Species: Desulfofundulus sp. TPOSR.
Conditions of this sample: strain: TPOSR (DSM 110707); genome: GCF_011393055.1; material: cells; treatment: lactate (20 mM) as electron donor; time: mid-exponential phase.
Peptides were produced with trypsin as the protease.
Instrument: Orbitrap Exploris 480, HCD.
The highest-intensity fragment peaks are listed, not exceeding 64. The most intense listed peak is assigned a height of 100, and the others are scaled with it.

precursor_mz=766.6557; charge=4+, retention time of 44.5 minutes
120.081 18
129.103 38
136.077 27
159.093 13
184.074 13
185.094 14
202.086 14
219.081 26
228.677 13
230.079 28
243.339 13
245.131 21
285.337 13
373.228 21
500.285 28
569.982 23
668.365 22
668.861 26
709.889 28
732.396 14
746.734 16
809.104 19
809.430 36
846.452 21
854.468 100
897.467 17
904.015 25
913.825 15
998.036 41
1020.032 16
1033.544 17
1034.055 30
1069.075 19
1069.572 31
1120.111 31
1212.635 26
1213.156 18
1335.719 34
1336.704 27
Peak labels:
* 500.285 = y4
* 1335.719 = y12
* 668.365 = y12 2+
* 854.468 = y15 2+
* 569.982 = y15 3+
* 904.015 = y16 2+
* 998.036 = y18 2+
* 1033.544 = y19 2+
* 1069.075 = y20 2+
* 746.734 = y21 3+
* 1212.635 = y22 2+
* 846.452 = y23 3+
* 230.079 = b2
* 202.086 = a2
* 185.094 = PS internal
* 245.131 = PF internal
* 373.228 = PFK internal
* 120.081 = Imm-F
* 136.077 = Imm-Y
* 159.093 = Imm-W
* 668.861 = y12 2+ M+1
* 1034.055 = y19 2+ M+1
* 1069.572 = y20 2+ M+1
Hits: {"NDPSLLWTAAGMVPFKPYFTGAAKPEVR": "90%"}
Elemental formula: C143H215N35O38S
Calculated monoisotopic mass: 3062.5688 Da
Precursor error: +8.1 ppm
Bond coverage: 11 of 27
Protein: Alanine--tRNA ligase (alaS, A0A1M6ID53)
Observed mass: 3062.594 Da
Peptide ends: one end was not made by the enzyme